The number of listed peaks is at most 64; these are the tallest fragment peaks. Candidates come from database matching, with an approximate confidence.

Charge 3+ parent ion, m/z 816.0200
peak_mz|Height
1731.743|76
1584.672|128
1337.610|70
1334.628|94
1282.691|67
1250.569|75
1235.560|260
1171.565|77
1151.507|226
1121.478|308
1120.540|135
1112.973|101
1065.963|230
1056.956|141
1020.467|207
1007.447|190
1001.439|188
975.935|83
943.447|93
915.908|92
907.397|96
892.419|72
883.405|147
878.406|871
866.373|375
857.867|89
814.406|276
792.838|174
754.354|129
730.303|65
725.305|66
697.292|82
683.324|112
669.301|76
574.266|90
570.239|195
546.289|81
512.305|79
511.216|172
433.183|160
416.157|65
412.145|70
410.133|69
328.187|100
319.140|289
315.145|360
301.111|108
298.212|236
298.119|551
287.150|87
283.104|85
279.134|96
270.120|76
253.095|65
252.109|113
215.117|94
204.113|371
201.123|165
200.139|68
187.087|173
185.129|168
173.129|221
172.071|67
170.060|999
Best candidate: WQEGNVFSC[Carbamidomethyl]SVMHEALHNHY at M+1 (probable, 90%)
Mods: carbamidomethylation on C9; Elemental formula: C107H149N31O32S2; Monoisotopic mass: 2444.0426 Da; Intensity explained: 46%; Bond coverage: 15 of 19; From protein: Immunoglobulin heavy constant gamma 4 (IGHG4, P01861); Protein's organism: Homo sapiens; Neutral mass: 2445.038 Da (M+1 peak); Order not shown by the fragments: W1-Q2, G4-N5, S8-C9, H19-Y20
Fragment ions:
- 172.071: int. GN
- 185.129: int. AL
- 252.109: int. HN
- 287.150: a2
- 298.119: b2-17
- 315.145: b2
- 319.140: y2
- 416.157: y3-17
- 433.183: y3
- 570.239: y4
- 669.301: y11^2+
- 683.324: y5
- 697.292: b6-17
- 754.354: y6
- 792.838: y13^2+
- 857.867: y14-17^2+
- 866.373: y14^2+
- 883.405: y7
- 907.397: y15-17^2+
- 915.908: y15^2+
- 1001.439: y17^2+
- 1020.467: y8
- 1056.956: y18-18^2+
- 1065.963: y18^2+
- 1121.478: y19-17^2+
- 1151.507: y9
- 1250.569: y10
- 1337.610: y11
- 1584.672: y13
- 1731.743: y14

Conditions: Organism of origin: Homo sapiens. The sample: material: serum antibodies; clinical group: pemphigus; extract: desmoglein affinity-purified (bound) fraction; method: LC-MS/MS, Q Exactive Plus. Method used for fragmentation: HCD.